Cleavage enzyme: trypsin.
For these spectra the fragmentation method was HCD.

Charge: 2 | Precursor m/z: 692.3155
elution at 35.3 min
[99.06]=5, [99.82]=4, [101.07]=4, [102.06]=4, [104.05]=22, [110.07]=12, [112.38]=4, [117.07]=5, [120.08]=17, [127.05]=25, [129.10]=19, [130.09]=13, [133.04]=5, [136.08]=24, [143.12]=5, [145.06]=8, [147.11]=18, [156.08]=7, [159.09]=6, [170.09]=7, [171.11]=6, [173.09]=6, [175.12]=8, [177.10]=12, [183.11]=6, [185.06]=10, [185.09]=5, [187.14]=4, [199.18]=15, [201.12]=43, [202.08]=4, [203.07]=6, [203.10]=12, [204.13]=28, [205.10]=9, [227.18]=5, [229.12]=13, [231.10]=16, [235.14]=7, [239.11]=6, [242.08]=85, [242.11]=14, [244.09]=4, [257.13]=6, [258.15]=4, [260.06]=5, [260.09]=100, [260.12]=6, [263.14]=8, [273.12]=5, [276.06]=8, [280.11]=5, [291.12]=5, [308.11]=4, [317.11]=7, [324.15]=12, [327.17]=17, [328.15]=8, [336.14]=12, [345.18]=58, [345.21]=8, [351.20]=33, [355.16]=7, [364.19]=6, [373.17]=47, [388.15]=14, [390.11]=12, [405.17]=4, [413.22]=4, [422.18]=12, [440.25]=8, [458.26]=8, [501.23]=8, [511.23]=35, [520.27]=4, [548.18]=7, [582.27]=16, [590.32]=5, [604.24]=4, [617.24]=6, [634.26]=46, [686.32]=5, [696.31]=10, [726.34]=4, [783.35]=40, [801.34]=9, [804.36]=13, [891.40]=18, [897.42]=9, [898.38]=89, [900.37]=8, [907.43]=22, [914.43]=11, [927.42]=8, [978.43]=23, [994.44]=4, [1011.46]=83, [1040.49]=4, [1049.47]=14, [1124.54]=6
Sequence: GSDIIDSNAC[Carbamidomethyl]FGK
Confidence: 99%
Precursor error: +2.0 ppm | Matched intensity: 61% | Observed mass: 1382.616 Da | Order not fixed by the main ion series: G1-S2
What each peak is: a2 117.07; imm F 120.08; b2-H2O 127.05; y1-H2O 129.10; y1-NH3 130.09; imm C(cam) 133.04; b2 145.06; y1 147.11; int. FG-CO 177.10; int. SD-H2O 185.06; int. II-CO 199.18; int. DI-CO 201.12; int. SN 202.08; int. SD 203.07; y2 204.13; int. FG 205.10; int. II 227.18; int. DI 229.12; b3-H2O 242.08; b3 260.09; int. SNA 273.12; int. C[Carbamidomethyl]F-CO 280.11; int. C[Carbamidomethyl]F 308.11; int. DSN 317.11; a4 345.18; y3 351.20; b4-H2O 355.16; b4 373.17; int. DSNA 388.15; y4 511.23; y5 582.27; y6 696.31; y7 783.35; y8 898.38; y9-NH3 994.44; y9 1011.46; y10 1124.54